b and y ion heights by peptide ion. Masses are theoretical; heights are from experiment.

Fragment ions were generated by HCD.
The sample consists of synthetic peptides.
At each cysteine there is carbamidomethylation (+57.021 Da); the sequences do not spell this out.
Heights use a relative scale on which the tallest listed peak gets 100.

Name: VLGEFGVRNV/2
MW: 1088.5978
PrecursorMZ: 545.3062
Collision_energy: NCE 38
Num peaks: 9
213.160 16 b2
270.181 7 b3
388.230 5 y3
487.299 3 y4
544.320 23 y5
691.389 41 y6
820.431 9 y7
877.453 100 y8
990.537 18 y9

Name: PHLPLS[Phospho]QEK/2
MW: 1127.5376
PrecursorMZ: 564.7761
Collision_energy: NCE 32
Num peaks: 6
147.113 22 y1
235.119 100 b2
276.155 1 y2
348.203 20 b3
781.349 11 y6
894.433 4 y7

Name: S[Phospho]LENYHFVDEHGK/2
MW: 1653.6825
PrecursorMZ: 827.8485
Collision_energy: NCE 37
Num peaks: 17
147.113 14 y1
204.134 100 y2
281.090 8 b2
341.193 92 y3
410.132 9 b3
470.236 48 y4
484.733 21 y8++
566.265 3 y9++
585.263 49 y5
623.286 8 y10++
684.331 49 y6
687.807 3 y11++
744.349 4 y12++
831.400 76 y7
968.458 50 y8
1131.522 17 y9
1245.565 10 y10

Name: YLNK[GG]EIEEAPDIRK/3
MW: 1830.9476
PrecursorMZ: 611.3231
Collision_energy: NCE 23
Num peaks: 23
147.113 12 y1
277.155 20 b2
314.692 33 y5++
350.211 13 y6++
391.198 7 b3
416.298 13 y3
479.254 6 y8++
502.756 7 b7++
567.277 17 b8++
600.317 11 y10++
602.796 33 b9++
628.378 61 y5
699.415 15 y6
721.386 12 y11++
762.378 11 b5
778.407 100 y12++
828.457 21 y7
834.949 16 y13++
875.462 11 b6
957.500 12 y8
1004.505 10 b7
1133.547 9 b8
1204.584 13 b9

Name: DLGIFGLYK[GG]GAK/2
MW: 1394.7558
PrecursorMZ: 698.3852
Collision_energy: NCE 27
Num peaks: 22
147.113 3 y1
218.150 1 y2
229.118 15 b2
275.171 9 y3
286.140 74 b3
399.224 25 b4
499.277 15 y8++
517.309 8 y4
546.292 6 b5
555.819 6 y9++
584.330 17 y10++
603.314 4 b6
640.872 3 y11++
680.373 18 y5
716.398 3 b7
793.457 9 y6
850.478 56 y7
879.461 1 b8
997.547 100 y8
1110.631 4 y9
1121.599 2 b9
1167.652 15 y10